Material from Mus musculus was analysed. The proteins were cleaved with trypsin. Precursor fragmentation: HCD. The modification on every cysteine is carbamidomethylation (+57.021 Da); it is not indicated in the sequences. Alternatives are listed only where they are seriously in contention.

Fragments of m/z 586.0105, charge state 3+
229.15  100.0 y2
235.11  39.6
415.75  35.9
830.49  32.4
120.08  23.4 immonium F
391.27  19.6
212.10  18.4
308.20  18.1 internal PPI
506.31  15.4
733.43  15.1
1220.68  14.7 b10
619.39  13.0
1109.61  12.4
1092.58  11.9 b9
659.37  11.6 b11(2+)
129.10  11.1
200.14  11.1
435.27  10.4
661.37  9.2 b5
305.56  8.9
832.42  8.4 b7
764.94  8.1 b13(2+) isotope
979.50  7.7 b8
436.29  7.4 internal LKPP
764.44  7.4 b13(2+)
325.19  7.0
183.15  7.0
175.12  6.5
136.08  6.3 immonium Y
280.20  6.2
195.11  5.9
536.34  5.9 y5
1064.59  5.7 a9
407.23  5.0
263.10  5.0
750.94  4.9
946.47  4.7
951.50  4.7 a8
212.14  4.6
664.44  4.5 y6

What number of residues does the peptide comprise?
Residue count: 15.

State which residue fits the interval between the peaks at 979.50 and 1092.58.
The residue matching the gap of 113.08 is leucine or isoleucine (L/I), residue mass 113.08.

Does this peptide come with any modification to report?
No, none.

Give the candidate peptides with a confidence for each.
{"YLRLDGNFLKPPIPL": 0.99}

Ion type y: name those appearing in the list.
y2, y5 and y6.

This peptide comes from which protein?
Prolargin (Prelp, Q9JK53), residues 350 to 364.

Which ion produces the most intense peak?
mz=229.15; ion=y2; description=the last 2 residues (PL), charge 1+

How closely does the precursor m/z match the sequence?
The calculated m/z is 586.0101, so the error is +0.8 ppm.